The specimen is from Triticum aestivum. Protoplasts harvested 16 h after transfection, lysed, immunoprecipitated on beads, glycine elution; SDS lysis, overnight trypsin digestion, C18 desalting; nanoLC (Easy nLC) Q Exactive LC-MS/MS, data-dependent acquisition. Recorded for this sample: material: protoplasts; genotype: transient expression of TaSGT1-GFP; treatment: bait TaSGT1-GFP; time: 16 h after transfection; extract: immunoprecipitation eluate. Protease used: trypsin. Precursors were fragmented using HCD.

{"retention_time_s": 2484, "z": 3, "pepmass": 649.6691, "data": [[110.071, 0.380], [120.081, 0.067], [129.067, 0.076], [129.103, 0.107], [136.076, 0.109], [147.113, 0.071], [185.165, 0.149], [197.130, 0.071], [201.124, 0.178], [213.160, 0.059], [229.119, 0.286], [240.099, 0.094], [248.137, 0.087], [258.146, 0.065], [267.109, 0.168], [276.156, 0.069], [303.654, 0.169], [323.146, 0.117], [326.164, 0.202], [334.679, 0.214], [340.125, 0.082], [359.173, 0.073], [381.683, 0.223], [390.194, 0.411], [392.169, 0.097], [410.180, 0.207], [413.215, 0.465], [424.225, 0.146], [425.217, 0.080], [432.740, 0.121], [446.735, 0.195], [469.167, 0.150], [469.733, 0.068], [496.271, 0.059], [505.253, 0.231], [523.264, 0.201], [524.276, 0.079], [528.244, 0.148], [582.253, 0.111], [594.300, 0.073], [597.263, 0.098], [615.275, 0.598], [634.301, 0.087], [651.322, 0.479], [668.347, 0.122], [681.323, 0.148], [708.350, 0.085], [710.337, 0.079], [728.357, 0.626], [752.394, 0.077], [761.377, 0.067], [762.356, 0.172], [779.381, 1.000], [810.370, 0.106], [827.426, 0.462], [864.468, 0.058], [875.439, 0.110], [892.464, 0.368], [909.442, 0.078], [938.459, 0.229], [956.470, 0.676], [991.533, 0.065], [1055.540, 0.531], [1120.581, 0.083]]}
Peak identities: 110.07 (immonium H), 129.10 (y1-H2O), 147.11 (y1), 185.17 (int. IV-CO), 201.12 (int. SI), 213.16 (int. IV), 229.12 (int. VE), 258.15 (y2-H2O), 267.11 (int. HE), 276.16 (y2), 323.15 (b3), 326.16 (b6++), 340.13 (int. SDH), 381.68 (b7-NH3++), 390.19 (b7++), 392.17 (b4-H2O), 410.18 (b4), 413.22 (y3), 446.74 (b8++), 469.17 (int. SDHE), 469.73 (y8-H2O++), 496.27 (b9++), 505.25 (b5-H2O), 523.26 (b5), 528.24 (y4), 597.26 (y5-H2O), 615.28 (y5), 634.30 (b6-NH3), 651.32 (b6), 728.36 (y6), 761.38 (b7-H2O), 762.36 (b7-NH3), 779.38 (b7), 827.43 (y7), 864.47 (a8), 875.44 (b8-NH3), 892.46 (b8), 938.46 (y8-H2O), 956.47 (y8), 991.53 (b9), 1055.54 (y9), 1120.58 (b10)
Rank 1: ANHSIQQIVEVISDHEK - 0.99
Calculated monoisotopic mass: 1945.9858 Da; Error: -0.1 ppm; Neutral mass: 1945.985 Da